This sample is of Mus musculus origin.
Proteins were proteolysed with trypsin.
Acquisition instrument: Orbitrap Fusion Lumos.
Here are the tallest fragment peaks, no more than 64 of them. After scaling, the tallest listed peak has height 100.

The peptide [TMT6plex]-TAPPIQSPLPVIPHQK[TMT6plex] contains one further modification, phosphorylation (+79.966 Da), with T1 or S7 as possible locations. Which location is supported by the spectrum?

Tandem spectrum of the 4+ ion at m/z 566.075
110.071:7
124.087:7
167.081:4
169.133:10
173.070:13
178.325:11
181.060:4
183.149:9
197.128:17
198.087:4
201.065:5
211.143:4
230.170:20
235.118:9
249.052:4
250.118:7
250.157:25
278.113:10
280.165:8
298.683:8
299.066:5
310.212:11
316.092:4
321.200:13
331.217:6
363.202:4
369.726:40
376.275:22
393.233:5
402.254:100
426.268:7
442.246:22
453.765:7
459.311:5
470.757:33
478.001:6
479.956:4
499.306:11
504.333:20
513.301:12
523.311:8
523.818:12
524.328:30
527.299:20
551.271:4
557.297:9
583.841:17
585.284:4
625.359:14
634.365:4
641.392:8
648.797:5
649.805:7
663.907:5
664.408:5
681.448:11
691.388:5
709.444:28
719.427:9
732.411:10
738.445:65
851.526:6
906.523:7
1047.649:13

b2+ at 402.254, b3+ at 499.306 and b5+ at 709.444 will fit S7 but will not fit T1. Localized to S7: [TMT6plex]-TAPPIQS[Phospho]PLPVIPHQK[TMT6plex].

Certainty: 0.99
Fragment matches:
402.254 → b2+
738.445 → y4+
369.726 → y4++
524.328 → y7++
709.444 → b5+
376.275 → y1+
230.170 → whole tag
504.333 → y2+
197.128 → PV internal
1047.649 → y7+
321.200 → y3++
310.212 → LPV internal
681.448 → a5+
499.306 → b3+
169.133 → PV-CO internal
235.118 → PH internal
183.149 → PI-CO internal
641.392 → y3+
110.071 → imm. H
426.268 → y5++
906.523 → b7-H3PO4+
851.526 → y5+
331.217 → b1+
664.408 → y10-H3PO4++ iso1
663.907 → y10-H3PO4++
211.143 → PI internal